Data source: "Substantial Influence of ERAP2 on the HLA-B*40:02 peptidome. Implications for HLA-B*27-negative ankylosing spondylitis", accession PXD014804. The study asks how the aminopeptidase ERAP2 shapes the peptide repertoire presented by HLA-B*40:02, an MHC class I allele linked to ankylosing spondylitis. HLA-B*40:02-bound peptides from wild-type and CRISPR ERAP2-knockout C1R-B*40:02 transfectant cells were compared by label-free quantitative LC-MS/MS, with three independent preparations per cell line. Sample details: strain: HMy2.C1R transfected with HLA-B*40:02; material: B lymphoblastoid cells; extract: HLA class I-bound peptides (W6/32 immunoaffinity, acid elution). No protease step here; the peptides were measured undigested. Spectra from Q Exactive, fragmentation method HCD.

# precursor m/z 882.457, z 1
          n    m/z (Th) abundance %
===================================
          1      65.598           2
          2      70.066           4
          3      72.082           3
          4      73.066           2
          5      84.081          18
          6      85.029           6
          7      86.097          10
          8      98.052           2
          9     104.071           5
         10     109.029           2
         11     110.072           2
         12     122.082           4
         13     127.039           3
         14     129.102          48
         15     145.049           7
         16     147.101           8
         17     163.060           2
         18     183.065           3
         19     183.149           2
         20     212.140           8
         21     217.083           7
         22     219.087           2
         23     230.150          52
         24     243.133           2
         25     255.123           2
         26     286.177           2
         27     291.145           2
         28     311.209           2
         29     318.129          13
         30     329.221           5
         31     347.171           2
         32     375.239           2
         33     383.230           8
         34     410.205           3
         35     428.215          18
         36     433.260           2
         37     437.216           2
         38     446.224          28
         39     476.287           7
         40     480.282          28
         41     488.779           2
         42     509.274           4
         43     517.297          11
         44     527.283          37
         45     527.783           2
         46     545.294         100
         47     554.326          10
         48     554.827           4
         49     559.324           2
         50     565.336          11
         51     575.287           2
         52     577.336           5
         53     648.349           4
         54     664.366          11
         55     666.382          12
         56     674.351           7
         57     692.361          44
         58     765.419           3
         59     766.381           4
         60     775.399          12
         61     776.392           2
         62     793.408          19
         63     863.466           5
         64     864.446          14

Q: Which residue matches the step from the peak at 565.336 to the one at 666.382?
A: That is a gap of 101.046, so it matches threonine (T) (residue mass 101.048).

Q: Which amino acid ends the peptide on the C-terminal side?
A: A = alanine.

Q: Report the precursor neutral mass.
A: (m/z − 1.00728) × 1 = 881.450 Da.

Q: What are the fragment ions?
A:
565.336: y5
666.382: y6 +T
217.083: b2 +SE
318.129: b3 +T
446.224: b4 +K
545.294: b5 +V
692.361: b6 +F
793.408: b7 +T
428.215: b4-H2O
527.283: b5-H2O
674.351: b6-H2O
775.399: b7-H2O
517.297: a5
664.366: a6
765.419: a7
864.446: precursor-H2O
212.140: TK-H2O internal
230.150: TK internal
311.209: TKV-H2O internal
329.221: TKV internal
375.239: KVF internal
476.287: TKVF internal
72.082: immonium V
84.081: immonium K-NH3

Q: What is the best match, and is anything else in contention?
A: SETKVFTA
Posterior probability: 99%

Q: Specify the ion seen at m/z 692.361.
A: The peak at m/z 692.361 is the ion b6, which here means the first 6 residues (SETKVF), charge 1+.

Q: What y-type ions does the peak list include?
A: y5 and y6.